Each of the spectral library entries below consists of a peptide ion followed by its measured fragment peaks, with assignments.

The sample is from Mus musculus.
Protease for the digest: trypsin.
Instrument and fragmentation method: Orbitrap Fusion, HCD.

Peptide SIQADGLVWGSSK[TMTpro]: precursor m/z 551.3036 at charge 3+
101.071 = 7 <immonium Q>; 110.072 = 3; 120.081 = 17; 136.076 = 59; 149.451 = 3; 149.504 = 3; 149.523 = 3; 149.532 = 4;
149.541 = 5; 149.550 = 8; 149.561 = 17; 149.571 = 16; 149.581 = 9; 149.590 = 4; 149.600 = 3; 149.608 = 4;
149.617 = 3; 159.092 = 54 <immonium W>; 159.113 = 3; 170.060 = 6; 171.113 = 3; 173.121 = 4; 173.129 = 37 <a2>; 173.496 = 3;
173.502 = 3; 175.119 = 4; 183.076 = 3; 187.087 = 6; 200.104 = 3; 201.124 = 8 <b2>; 227.083 = 3; 230.171 = 10;
233.093 = 3; 233.181 = 5; 244.094 = 5 <internal ADG>; 244.108 = 4; 258.160 = 3; 260.676 = 3 <y2-H2O++>; 262.147 = 8; 274.691 = 3;
278.114 = 7; 286.140 = 3 <internal DGL>; 295.185 = 4; 297.120 = 3; 305.215 = 16 <tag ion>; 311.172 = 5 <b3-H2O>; 329.182 = 10 <b3>; 338.184 = 4;
340.193 = 8; 344.720 = 3; 355.125 = 7; 357.177 = 3 <internal ADGL>; 365.146 = 5; 376.253 = 9; 376.290 = 5; 388.289 = 5;
404.284 = 19; 417.228 = 4; 426.198 = 3; 426.231 = 3 <y5-NH3++>; 438.685 = 3; 450.321 = 5; 451.321 = 100 <y1>; 457.241 = 3;
461.306 = 3; 485.236 = 5; 523.289 = 13; 538.354 = 19 <y2>; 548.375 = 3; 554.258 = 4 <b6-H2O>; 558.438 = 3; 566.298 = 3;
567.348 = 27; 572.265 = 3 <b6>; 581.363 = 4; 582.363 = 21; 584.305 = 3; 610.392 = 9; 622.363 = 4; 625.386 = 20 <y3>;
637.423 = 11; 638.385 = 67; 664.396 = 7 <y4-H2O>; 667.343 = 4 <b7-H2O>; 676.918 = 3; 679.379 = 16; 682.407 = 35 <y4>; 685.353 = 3 <b7>;
709.455 = 6; 737.453 = 53; 751.465 = 6; 810.388 = 3; 825.480 = 5; 832.462 = 5; 868.488 = 13 <y5>; 897.502 = 5;
900.519 = 8; 970.500 = 5 <b9>; 1083.577 = 3; 1588.999 = 3
Reliability: very strong, 99%

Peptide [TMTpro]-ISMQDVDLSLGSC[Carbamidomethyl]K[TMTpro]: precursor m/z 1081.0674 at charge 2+
105.972 = 7; 107.343 = 7; 107.469 = 8; 108.540 = 6; 122.282 = 7; 125.841 = 7; 136.076 = 11; 138.055 = 8;
149.514 = 9; 149.521 = 9; 149.527 = 9; 149.534 = 10; 149.541 = 14; 149.548 = 36; 149.555 = 30; 149.563 = 100;
149.571 = 55; 149.578 = 39; 149.585 = 25; 149.592 = 17; 149.599 = 10; 149.605 = 13; 149.626 = 9; 163.041 = 9;
165.779 = 7; 173.502 = 31; 183.060 = 9; 184.349 = 9; 195.683 = 9; 207.110 = 10; 230.171 = 32; 233.181 = 12;
240.329 = 9; 255.157 = 11; 301.657 = 10; 304.163 = 10; 305.215 = 45 <tag ion>; 356.044 = 10; 390.304 = 25 <a1>; 418.301 = 40 <b1>;
438.245 = 13; 448.191 = 11; 451.322 = 34 <y1>; 505.334 = 19 <b2>; 548.373 = 16; 578.254 = 12; 611.354 = 14 <y2>; 675.402 = 16;
698.382 = 14 <y3>; 755.404 = 27 <y4>; 764.435 = 19 <b4>; 777.932 = 16; 847.470 = 17; 866.900 = 13; 868.497 = 13 <y5>; 879.462 = 30 <b5>;
955.523 = 24 <y6>; 978.525 = 20 <b6>; 1060.568 = 13; 1068.606 = 24 <y7>; 1072.080 = 15 <p-H2O++>; 1093.552 = 36 <b7>; 1183.631 = 15 <y8>; 1206.645 = 15 <b8>;
1293.678 = 16 <b9>; 1397.737 = 14 <y10>; 1587.825 = 14; 1743.849 = 16 <y13>; 1994.954 = 13
Reliability: strong, 90%